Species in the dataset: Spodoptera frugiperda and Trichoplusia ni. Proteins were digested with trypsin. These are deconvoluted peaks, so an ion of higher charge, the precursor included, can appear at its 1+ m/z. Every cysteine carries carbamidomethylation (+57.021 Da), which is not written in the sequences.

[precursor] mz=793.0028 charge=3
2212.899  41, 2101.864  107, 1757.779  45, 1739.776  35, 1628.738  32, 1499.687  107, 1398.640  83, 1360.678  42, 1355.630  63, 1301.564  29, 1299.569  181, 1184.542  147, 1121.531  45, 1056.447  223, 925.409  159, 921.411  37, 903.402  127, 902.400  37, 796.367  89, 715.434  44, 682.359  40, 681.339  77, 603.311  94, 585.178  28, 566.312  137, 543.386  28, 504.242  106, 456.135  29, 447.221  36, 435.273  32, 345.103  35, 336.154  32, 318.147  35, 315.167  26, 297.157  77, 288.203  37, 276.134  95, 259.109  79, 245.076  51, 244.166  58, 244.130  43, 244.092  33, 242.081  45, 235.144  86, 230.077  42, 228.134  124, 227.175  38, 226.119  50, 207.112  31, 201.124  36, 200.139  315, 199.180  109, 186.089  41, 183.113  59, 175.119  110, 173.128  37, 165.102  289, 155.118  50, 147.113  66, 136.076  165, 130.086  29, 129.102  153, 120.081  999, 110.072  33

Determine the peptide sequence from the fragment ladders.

Given a precursor m/z of 793.0028 and a charge of 3+, the neutral mass equals 2375.987 Da.

y-ion series, C-terminus onward, starting at 19.018 (water plus a proton):
y1 175.119: +156.101 = R
y2 288.203: +113.084 = L/I
y3 435.273: +147.070 = F
y4 566.312: +131.039 = M
y5 681.339: +115.027 = D
y6 796.367: +115.028 = D
y7 925.409: +129.042 = E
y8 1056.447: +131.038 = M
y9 1184.542: +128.095 = K
y10 1299.569: +115.027 = D
y11 1398.640: +99.071 = V
y12 1499.687: +101.047 = T
y13 1628.738: +129.051 = E
y14 1757.779: +129.041 = E
y? 2101.864: +344.085 = unidentified residues
From the last y ion up to MH+: 275.13 = maybe F + Q, or K + M(+15.99); order not shown

Combined: <275.13><344.085>EETVDKMEDDMFLR. These steps give only the mass of each gap. L = Leu or Ile.

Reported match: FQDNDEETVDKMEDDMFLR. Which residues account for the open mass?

FQ accounts for the 275.13 gap (calc. 275.127).
DND accounts for the 344.085 gap (calc. 344.097).
The peptide's calculated mass is 2375.989 Da.

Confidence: high
Labelled peaks:
175.119 y1
288.203 y2
435.273 y3
566.312 y4
681.339 y5
796.367 y6
925.409 y7
1056.447 y8
1184.542 y9
1299.569 y10
1398.640 y11
1499.687 y12
1628.738 y13
1757.779 y14
2101.864 y17
276.134 b2
1739.776 y14-H2O
2212.899 y18-NH3
259.109 b2-NH3
173.128 internal TV-CO
183.113 internal TV-H2O
201.124 internal TV
230.077 internal DN
244.092 internal QD
244.130 internal DK
245.076 internal DE
345.103 internal DND
120.081 immonium F